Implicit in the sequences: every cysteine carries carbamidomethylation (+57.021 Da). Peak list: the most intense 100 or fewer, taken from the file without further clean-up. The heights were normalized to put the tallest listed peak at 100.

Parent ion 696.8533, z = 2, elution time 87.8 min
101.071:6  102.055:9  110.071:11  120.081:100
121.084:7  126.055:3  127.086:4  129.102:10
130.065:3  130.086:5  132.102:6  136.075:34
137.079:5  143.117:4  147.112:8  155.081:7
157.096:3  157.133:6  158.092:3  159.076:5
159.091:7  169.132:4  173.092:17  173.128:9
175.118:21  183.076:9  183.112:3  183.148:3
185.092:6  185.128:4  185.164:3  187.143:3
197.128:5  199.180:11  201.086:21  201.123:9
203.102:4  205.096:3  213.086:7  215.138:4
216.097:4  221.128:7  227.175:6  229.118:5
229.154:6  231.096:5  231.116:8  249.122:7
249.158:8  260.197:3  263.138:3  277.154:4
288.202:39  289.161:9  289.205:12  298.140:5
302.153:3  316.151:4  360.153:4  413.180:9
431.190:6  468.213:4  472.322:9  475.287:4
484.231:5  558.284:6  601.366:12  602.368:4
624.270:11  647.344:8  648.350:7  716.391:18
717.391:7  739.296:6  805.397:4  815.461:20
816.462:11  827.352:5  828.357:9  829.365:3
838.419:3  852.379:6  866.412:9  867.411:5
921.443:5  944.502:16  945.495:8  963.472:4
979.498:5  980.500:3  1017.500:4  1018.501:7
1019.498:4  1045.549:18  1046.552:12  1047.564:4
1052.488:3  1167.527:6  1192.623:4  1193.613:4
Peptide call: EAFTEVDEALIR
How sure: confident, 99%
Chemical formula: C61H97N15O22
Neutral mass: 1391.692 Da
What each peak is: 102.055: a1; 120.081: F immonium; 121.084: F immonium isotope; 157.133: int AL-CO; 158.092: y1-NH3; 173.092: a2; 175.118: y1; 183.076: b2-H2O; 185.128: int AL; 199.180: int LI-CO; 201.086: b2; 201.123: int EV-CO; 203.102: int TE-CO; 213.086: int TE-H2O; 221.128: int FT-CO; 227.175: int LI; 229.118: int EV; 231.096: int TE; 249.122: int FT; 288.202: y2; 289.205: y2 isotope; 431.190: b4-H2O; 472.322: y4; 601.366: y5; 602.368: y5 isotope; 716.391: y6; 717.391: y6 isotope; 815.461: y7; 816.462: y7 isotope; 944.502: y8; 1045.549: y9; 1046.552: y9 isotope; 1047.564: y9 2nd isotope; 1192.623: y10

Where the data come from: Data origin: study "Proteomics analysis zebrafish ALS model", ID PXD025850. The material is from Danio rerio. Sample conditions: material: whole larvae; time: 6 days post fertilization. Peptides were produced with trypsin as the protease. Mass spectrometer used: Q Exactive.